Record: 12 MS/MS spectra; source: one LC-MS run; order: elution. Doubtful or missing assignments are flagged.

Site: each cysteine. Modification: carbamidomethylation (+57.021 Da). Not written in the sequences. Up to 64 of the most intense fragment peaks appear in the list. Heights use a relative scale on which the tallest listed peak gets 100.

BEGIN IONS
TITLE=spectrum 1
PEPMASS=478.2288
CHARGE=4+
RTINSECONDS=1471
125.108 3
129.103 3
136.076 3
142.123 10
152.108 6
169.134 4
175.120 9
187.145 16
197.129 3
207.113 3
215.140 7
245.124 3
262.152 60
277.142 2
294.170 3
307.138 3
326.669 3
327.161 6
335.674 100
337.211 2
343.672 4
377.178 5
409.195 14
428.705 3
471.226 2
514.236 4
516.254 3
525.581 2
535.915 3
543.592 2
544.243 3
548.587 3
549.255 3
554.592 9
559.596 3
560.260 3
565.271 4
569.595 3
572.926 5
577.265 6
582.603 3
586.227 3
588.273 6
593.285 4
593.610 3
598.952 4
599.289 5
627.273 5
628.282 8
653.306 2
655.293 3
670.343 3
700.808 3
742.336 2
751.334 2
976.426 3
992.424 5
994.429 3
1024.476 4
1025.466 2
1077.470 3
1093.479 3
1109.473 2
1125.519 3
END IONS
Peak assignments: no ion series assigned
Call: unidentified

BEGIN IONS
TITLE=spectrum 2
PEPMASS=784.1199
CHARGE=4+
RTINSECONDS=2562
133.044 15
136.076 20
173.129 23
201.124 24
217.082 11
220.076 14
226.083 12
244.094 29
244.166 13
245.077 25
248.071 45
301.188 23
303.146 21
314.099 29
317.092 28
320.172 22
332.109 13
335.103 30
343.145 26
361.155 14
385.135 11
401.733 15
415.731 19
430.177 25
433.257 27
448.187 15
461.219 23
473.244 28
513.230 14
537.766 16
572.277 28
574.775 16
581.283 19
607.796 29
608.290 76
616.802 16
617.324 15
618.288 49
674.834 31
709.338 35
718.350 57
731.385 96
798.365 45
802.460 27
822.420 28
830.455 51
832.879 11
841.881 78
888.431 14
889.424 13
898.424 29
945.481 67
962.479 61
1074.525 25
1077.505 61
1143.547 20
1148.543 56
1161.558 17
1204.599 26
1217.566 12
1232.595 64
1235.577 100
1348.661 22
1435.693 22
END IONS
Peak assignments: no ion series assigned
Call: not identified

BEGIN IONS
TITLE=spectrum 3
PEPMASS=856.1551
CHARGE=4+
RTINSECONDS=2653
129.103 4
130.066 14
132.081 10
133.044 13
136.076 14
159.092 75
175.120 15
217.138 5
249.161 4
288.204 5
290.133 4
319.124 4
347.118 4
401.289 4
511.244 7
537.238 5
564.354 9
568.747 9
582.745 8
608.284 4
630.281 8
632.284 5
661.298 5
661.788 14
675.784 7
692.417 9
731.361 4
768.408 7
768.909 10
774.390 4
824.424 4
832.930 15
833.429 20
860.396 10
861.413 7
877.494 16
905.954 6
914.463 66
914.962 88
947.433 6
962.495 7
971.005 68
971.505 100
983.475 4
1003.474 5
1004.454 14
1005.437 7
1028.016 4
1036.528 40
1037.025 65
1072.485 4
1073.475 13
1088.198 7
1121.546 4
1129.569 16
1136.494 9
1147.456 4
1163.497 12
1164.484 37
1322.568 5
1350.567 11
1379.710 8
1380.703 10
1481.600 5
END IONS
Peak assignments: a1+ = 133.044, immonium Y = 136.076, immonium W = 159.092, y1+ = 175.120, y2+ = 288.204, int CW-CO = 319.124, int CW = 347.118, y3+ = 401.289, int MLYE = 537.238, y4+ = 564.354, b10++ = 582.745, b5+ = 632.284, b11++ = 675.784, y5+ = 692.417, b6+ = 731.361, y12++ = 768.408, y12++ isotope = 768.909, y13-NH3++ = 824.424, y13++ = 832.930, y13++ isotope = 833.429, b7+ = 860.396, y7+ = 877.494, y14-NH3++ = 905.954, y14++ = 914.463, y14++ isotope = 914.962, b8+ = 947.433, y15-NH3++ = 962.495, y15++ = 971.005, y15++ isotope = 971.505, b9+ = 1004.454, y16-NH3++ = 1028.016, y16++ = 1036.528, y16++ isotope = 1037.025, y17++ = 1129.569, a10+ = 1136.494, b10-NH3+ = 1147.456, b10+ = 1164.484, a11+ = 1322.568, b11+ = 1350.567, y11+ = 1379.710, y11+ isotope = 1380.703, b12+ = 1481.600
Call: CN(+0.98)SIRVESGCWMLYERPNYQGQQYLLR
Probability: 95%

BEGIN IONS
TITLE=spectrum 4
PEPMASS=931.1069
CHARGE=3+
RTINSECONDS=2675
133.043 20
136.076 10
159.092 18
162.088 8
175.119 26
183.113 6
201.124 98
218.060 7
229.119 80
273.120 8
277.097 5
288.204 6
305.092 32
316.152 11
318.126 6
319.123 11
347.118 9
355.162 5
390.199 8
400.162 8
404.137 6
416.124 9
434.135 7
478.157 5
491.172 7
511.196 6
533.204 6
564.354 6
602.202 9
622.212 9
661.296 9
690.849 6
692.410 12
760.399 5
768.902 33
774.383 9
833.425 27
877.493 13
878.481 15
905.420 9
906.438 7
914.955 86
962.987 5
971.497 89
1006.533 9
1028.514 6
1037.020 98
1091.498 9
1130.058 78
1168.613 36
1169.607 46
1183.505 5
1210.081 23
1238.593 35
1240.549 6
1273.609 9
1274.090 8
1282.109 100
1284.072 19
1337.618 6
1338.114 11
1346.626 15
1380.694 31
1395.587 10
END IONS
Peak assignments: immonium C(cam) = 133.043, immonium Y = 136.076, immonium W = 159.092, y1+ = 175.119, a2+ = 201.124, int GC = 218.060, b2+ = 229.119, y2+ = 288.204, int SGC = 305.092, b3+ = 316.152, int WM = 318.126, int CW-CO = 319.123, int CW = 347.118, b4-H2O+ = 355.162, int GCW = 404.137, int ESGC = 434.135, int CWM = 478.157, int SGCW = 491.172, b5+ = 533.204, y4+ = 564.354, y11++ = 690.849, y5+ = 692.410, y12++ = 768.902, y13++ = 833.425, y7+ = 877.493, y14-NH3++ = 906.438, y14++ = 914.955, y15-NH3++ = 962.987, y15++ = 971.497, y8+ = 1006.533, y16-NH3++ = 1028.514, y16++ = 1037.020, y17++ = 1130.058, y9+ = 1169.607, y18++ = 1210.081, y19++ = 1238.593, y20++ = 1282.109, y21-H2O++ = 1337.618, y21-NH3++ = 1338.114, y21++ = 1346.626, y11+ = 1380.694
Call: VESGCWMLYERPNYQ(+0.98)GQQYLLR
Probability: 60%
Other contenders: VESGCWMLYERPN(+0.98)YQGQQYLLR 20%; VESGCWMLYERPNYQGQ(+0.98)QYLLR 15%

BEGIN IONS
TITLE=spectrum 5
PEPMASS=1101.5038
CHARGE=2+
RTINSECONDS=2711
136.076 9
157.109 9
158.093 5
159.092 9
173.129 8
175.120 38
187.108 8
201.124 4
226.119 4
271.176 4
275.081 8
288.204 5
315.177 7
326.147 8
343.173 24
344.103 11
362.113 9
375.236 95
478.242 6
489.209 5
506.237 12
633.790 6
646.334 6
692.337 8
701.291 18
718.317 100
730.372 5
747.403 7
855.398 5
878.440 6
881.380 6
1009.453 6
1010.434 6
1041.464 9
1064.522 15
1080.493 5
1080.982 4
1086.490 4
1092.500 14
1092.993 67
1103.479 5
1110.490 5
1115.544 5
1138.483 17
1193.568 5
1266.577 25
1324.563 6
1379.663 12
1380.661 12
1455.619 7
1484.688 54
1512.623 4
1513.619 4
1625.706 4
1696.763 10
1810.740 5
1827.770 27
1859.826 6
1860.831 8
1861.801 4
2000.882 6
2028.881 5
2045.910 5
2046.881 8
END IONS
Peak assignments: immonium Y = 136.076, y1-H2O+ = 157.109, y1-NH3+ = 158.093, immonium W = 159.092, int LS-CO = 173.129, y1+ = 175.120, int LS = 201.124, y2-NH3+ = 271.176, y2+ = 288.204, a3+ = 315.177, b3-NH3+ = 326.147, b3+ = 343.173, y3+ = 375.236, a4+ = 478.242, b4-NH3+ = 489.209, b4+ = 506.237, b6-NH3+ = 701.291, b6+ = 718.317, y7-NH3+ = 730.372, y7+ = 747.403, y8+ = 878.440, b7+ = 881.380, y9+ = 1064.522, precursor-H2O++ = 1092.500, precursor-NH3++ = 1092.993, a9+ = 1110.490, b9+ = 1138.483, y10+ = 1193.568, b10+ = 1324.563, y12+ = 1484.688, b12+ = 1512.623, b12+ isotope = 1513.619, b13+ = 1625.706, y14+ = 1696.763, b15-NH3+ = 1810.740, b15+ = 1827.770, y15+ = 1859.826, y15+ isotope = 1860.831, y17-NH3+ = 2028.881, y17+ = 2045.910
Call: RGEYPDYQQ(+0.98)WMGLSDSIR
Probability: 95%
Other contenders: RGEYPDYQ(+0.98)QWMGLSDSIR 5%

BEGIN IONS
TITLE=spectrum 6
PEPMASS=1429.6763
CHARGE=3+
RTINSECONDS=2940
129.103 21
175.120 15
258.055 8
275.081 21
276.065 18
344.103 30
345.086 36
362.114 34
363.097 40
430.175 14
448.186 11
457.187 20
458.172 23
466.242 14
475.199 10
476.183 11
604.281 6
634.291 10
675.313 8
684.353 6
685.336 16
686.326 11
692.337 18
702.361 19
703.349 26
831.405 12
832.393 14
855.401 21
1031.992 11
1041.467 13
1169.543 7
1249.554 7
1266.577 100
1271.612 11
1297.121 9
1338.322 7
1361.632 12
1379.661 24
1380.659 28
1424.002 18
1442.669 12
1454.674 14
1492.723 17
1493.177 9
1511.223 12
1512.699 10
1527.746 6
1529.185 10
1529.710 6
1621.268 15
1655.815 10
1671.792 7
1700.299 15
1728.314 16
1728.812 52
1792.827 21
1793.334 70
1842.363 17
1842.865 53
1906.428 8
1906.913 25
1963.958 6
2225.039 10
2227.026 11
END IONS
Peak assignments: y1+ = 175.120, b2-NH3+ = 258.055, b2+ = 275.081, b3-H2O+ = 344.103, b3-NH3+ = 345.086, b3+ = 362.114, b4-H2O+ = 457.187, b4-NH3+ = 458.172, y3+ = 466.242, b4+ = 475.199, y5-NH3+ = 675.313, b6-H2O+ = 684.353, b6-NH3+ = 685.336, y5+ = 692.337, b6+ = 702.361, b7+ = 831.405, y6+ = 855.401, b18++ = 1031.992, y8+ = 1041.467, y10-NH3+ = 1249.554, y10+ = 1266.577, y21++ = 1297.121, y34+++ = 1338.322, y22++ = 1361.632, y11+ = 1379.661, y11+ isotope = 1380.659, precursor-NH3+++ = 1424.002, b25++ = 1454.674, b26++ = 1511.223, y26++ = 1621.268, y13+ = 1655.815, y27++ = 1671.792, y28++ = 1700.299, y29++ = 1728.812, y30++ = 1793.334, y31++ = 1842.865, y32++ = 1906.913, y18+ = 2225.039
Call: CNSIKVEGGTWAVYERPN(+0.98)FAGYMYILPQGEYPEYQR
Probability: 95%

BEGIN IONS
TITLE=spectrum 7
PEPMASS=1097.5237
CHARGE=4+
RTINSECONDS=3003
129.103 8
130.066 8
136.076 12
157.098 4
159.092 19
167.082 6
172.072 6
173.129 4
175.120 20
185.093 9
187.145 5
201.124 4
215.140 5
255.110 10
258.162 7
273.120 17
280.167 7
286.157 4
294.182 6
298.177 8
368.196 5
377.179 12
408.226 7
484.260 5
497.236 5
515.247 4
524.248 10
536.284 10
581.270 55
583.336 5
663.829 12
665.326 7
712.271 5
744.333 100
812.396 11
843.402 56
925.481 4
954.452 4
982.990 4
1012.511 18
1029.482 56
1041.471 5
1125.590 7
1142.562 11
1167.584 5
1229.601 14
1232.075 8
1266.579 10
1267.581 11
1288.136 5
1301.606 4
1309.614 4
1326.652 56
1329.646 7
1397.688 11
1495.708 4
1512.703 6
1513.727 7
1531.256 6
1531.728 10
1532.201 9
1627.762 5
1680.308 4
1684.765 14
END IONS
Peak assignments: immonium Y = 136.076, int PS-CO = 157.098, immonium W = 159.092, int PS-H2O = 167.082, int GN = 172.072, int IS-CO = 173.129, y1+ = 175.120, int PS = 185.093, int TI-CO = 187.145, int IS = 201.124, int TI = 215.140, int WV-CO = 258.162, y2-NH3+ = 273.120, int PSL-H2O = 280.167, int WV = 286.157, int PSL = 298.177, y3+ = 377.179, int PSLW = 484.260, y8++ = 515.247, y4+ = 524.248, y5+ = 581.270, y11++ = 663.829, y6+ = 744.333, y7+ = 843.402, y8+ = 1029.482, b9+ = 1041.471, y9+ = 1142.562, y10+ = 1229.601, b23++ = 1288.136, y11+ = 1326.652, y12+ = 1397.688, b27++ = 1495.708, y15+ = 1684.765
Call: MDAQ(+0.98)EHKISLFEGANFKGNTIEIQGDDAPSLWVYGFSDR
Probability: 30%
Other contenders: MDAQEHKISLFEGANFKGN(+0.98)TIEIQGDDAPSLWVYGFSDR 20%; MDAQEHKISLFEGAN(+0.98)FKGNTIEIQGDDAPSLWVYGFSDR 20%

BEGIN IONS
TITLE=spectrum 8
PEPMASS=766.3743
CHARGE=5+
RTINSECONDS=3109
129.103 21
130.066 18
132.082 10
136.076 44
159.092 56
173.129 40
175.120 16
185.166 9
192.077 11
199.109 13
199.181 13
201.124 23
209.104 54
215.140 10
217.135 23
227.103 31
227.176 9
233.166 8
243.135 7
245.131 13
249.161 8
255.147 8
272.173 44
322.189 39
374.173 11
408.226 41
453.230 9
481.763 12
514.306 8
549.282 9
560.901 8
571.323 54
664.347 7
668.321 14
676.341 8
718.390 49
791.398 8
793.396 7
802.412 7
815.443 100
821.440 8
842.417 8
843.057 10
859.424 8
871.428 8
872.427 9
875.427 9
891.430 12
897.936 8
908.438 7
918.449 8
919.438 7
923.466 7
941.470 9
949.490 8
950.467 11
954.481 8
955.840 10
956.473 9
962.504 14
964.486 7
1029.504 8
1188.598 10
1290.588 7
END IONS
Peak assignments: immonium Y = 136.076, y1+ = 175.120, int TP = 199.109, b2+ = 209.104, int LE-CO = 215.140, int PE = 227.103, int LE = 243.135, int LM = 245.131, y2-NH3+ = 255.147, y2+ = 272.173, b3+ = 322.189, int PEF = 374.173, y7++ = 408.226, b4+ = 453.230, y8++ = 481.763, y4+ = 514.306, y5+ = 571.323, b6+ = 668.321, y6+ = 718.390, y7+ = 815.443, b9+ = 949.490, y8+ = 962.504, y10+ = 1188.598
Call: AHLMSQPLAYHTPDCN(+0.98)KQGFIDLPEFPFGLEPR via the M+1 peak
Probability: 60%
Other contenders: AHLMSQPLAYHTPDCNKQ(+0.98)GFIDLPEFPFGLEPR via the M+1 peak 15%; AHLMSQPLAYHTPDCN(+0.98)KQ(+0.98)GFIDLPEFPFGLEPR 10%

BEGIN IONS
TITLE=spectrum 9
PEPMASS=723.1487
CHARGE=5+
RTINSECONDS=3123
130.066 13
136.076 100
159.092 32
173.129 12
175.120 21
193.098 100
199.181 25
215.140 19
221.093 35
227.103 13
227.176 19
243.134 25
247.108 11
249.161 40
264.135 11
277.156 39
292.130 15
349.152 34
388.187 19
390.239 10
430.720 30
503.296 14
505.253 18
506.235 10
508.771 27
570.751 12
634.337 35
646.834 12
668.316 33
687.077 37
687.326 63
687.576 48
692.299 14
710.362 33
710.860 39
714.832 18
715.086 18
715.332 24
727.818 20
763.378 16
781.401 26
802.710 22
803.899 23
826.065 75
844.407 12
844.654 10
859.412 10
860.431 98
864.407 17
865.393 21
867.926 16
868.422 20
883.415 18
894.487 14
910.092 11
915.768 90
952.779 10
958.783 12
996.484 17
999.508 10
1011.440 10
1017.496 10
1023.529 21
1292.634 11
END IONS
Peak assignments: immonium Y = 136.076, immonium W = 159.092, y1+ = 175.120, a2+ = 193.098, int LL-CO = 199.181, int LE-CO = 215.140, b2+ = 221.093, int EP = 227.103, int LL = 227.176, int LE = 243.134, int YL-CO = 249.161, int YQ-CO = 264.135, int YL = 277.156, int YQ = 292.130, b3+ = 349.152, int YLL = 390.239, y8++ = 508.771, y10++ = 646.834, y12++ = 710.860, y13++ = 803.899, y19+++ = 826.065, y14-H2O++ = 859.412, y20+++ = 864.407, y14++ = 868.422, y21+++ = 883.415, y22+++ = 915.768, y23+++ = 958.783, y24+++ = 996.484, y8-NH3+ = 999.508, y10+ = 1292.634
Call: GYQYLLEPGDFRHWNEWGAFQ(+0.98)PQMQ(+0.98)SLRR
Probability: 50%
Other contenders: GYQYLLEPGDFRHWNEWGAFQ(+0.98)PQ(+0.98)MQSLRR 40%

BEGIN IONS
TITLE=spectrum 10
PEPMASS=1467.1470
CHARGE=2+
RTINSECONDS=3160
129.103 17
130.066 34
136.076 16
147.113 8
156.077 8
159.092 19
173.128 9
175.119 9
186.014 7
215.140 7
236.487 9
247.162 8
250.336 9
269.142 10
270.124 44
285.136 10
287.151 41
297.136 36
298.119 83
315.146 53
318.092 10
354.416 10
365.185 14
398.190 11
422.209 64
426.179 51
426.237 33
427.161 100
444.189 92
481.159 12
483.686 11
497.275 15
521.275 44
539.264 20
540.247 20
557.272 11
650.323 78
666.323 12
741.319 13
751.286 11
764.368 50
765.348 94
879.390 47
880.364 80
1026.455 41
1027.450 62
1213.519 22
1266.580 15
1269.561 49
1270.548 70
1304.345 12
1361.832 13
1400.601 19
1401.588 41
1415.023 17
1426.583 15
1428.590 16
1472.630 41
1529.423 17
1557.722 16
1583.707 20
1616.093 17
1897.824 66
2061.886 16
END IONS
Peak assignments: y1-H2O+ = 129.103, immonium Y = 136.076, y1+ = 147.113, immonium W = 159.092, a2+ = 287.151, b2-H2O+ = 297.136, b2-NH3+ = 298.119, b2+ = 315.146, int SDD = 318.092, y3+ = 365.185, y4+ = 422.209, b3-H2O+ = 426.179, int PSLQ = 426.237, b3-NH3+ = 427.161, b3+ = 444.189, int SDDY = 481.159, int PSLQA = 497.275, y5+ = 521.275, b4-H2O+ = 539.264, b4-NH3+ = 540.247, b4+ = 557.272, y6+ = 650.323, b6-H2O+ = 741.319, y7+ = 765.348, y8+ = 879.390, y9+ = 1026.455, y11+ = 1269.561, y12+ = 1400.601
Call: QWEISDDYPSLQAMGWFNN(+0.98)EVGSMK
Probability: 75%
Other contenders: QWEISDDYPSLQAMGWFN(+0.98)NEVGSMK 25%

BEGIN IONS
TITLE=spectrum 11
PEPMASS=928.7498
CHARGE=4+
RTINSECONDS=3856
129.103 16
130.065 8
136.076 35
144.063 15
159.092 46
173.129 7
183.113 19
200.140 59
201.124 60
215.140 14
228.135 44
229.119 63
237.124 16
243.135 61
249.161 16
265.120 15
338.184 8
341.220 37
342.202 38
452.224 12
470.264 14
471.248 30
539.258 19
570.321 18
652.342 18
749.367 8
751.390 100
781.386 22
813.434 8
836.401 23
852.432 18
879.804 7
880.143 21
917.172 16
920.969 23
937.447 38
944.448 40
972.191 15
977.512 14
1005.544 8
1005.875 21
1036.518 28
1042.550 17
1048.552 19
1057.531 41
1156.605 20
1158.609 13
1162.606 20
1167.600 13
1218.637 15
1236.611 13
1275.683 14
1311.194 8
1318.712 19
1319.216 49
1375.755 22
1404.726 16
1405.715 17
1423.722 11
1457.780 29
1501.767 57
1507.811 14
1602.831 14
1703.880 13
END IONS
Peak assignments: y1-H2O+ = 129.103, immonium Y = 136.076, int IS-CO = 173.129, int IS-H2O = 183.113, a2+ = 200.140, int IS = 201.124, int LE-CO = 215.140, b2+ = 228.135, int EV = 229.119, int TY-CO = 237.124, int LE = 243.135, int TY = 265.120, b3+ = 341.220, int LEV = 342.202, b4+ = 470.264, y6+ = 749.367, y14++ = 751.390, y7+ = 836.401, y16++ = 852.432, y24+++ = 879.804, y24+++ isotope = 880.143, y17++ = 920.969, y8+ = 937.447, y18++ = 977.512, y27+++ = 1005.544, y27+++ isotope = 1005.875, y9+ = 1036.518, y21++ = 1162.606, y11-H2O+ = 1218.637, y11+ = 1236.611, y23++ = 1275.683, y24++ = 1319.216, y25++ = 1375.755, y13+ = 1404.726, y14+ = 1501.767, y27++ = 1507.811, y15+ = 1602.831, y16+ = 1703.880
Call: NLLEVQTYISILQQ(+0.98)IIHTTPPASIVTSGMREEK via the M+1 peak
Probability: 60%
Other contenders: N(+0.98)LLEVQTYISILQQIIHTTPPASIVTSGMREEK via the M+1 peak 20%

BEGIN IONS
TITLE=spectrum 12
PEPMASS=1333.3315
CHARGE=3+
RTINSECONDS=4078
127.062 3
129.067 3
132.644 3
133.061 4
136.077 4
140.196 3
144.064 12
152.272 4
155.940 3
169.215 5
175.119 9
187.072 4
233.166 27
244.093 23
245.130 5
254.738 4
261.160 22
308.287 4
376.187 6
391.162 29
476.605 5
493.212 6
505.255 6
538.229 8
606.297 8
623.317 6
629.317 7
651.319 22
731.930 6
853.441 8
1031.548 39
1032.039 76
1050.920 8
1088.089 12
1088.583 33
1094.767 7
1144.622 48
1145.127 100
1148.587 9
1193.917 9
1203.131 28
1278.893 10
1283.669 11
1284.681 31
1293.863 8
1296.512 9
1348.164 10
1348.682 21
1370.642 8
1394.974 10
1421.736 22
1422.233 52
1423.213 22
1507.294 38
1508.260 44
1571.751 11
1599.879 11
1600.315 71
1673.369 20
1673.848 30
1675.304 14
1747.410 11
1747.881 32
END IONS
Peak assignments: immonium Y = 136.077, y1+ = 175.119, int GE = 187.072, a2+ = 233.166, int DQ = 244.093, int PF = 245.130, b2+ = 261.160, b3+ = 376.187, int FDQ = 391.162, b5+ = 651.319, y14++ = 853.441, y17++ = 1032.039, y18++ = 1088.583, y19++ = 1145.127, y22++ = 1348.682, y23++ = 1422.233, y25++ = 1507.294, y27++ = 1600.315, b28++ = 1673.848, y29++ = 1747.410
Call: LFDQFFGEGLFEYDLLPFLSSTISPYYRQ(+0.98)SLFR via the M+1 peak
Probability: 90%

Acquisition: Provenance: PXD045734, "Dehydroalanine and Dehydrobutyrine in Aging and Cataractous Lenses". The sample comes from Homo sapiens. Conditions of this sample: material: lens fiber cells; extract: urea-insoluble fraction; lens region: inner nucleus. Digestion protease: trypsin. Measured on Q Exactive (HCD).